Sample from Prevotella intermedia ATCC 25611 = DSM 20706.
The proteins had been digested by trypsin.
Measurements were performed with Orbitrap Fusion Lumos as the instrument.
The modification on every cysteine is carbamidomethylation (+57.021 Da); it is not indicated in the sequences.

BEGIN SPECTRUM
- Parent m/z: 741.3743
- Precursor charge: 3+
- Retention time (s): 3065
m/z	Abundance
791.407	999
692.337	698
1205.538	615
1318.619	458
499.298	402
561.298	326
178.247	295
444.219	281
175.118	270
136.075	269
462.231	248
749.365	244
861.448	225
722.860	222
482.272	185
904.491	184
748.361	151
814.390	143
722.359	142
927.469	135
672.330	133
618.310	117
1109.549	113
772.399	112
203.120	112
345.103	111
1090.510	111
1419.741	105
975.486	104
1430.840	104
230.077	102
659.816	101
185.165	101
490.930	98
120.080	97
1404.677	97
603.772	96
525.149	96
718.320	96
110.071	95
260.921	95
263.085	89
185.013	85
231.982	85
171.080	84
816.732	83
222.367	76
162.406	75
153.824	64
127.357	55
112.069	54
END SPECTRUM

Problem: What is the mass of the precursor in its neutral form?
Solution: The expression (m/z − 1.00728) × 3 evaluates to 2221.101 Da.

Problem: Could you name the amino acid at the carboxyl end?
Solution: Arginine, written R.

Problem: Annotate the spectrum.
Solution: y1 175.12, y4 462.23, y5 561.30, y6 692.34, y7 791.41, y8 904.49, b6 748.36, b7 861.45, b8 975.49, b9 1090.51, b10 1205.54, b11 1318.62, b11(2+) 659.82, y4-18 444.22, y12-18(2+) 672.33, b2-17(2+) 120.08, internal ND 230.08, internal NDD 345.10, immonium Y 136.08

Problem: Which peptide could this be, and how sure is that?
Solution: VRDVYDINDDLIVMVATDR
Match probability: 0.99
Competing matches: none found

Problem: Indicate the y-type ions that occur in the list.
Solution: y1, y4, y5, y6, y7 and y8.

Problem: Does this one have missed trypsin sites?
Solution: The missed-cleavage count is 1, with no cut after R2.

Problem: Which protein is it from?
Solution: Phosphoribosylaminoimidazole-succinocarboxamide synthase (purC, A0A2M8TSY7), residues 22 to 40.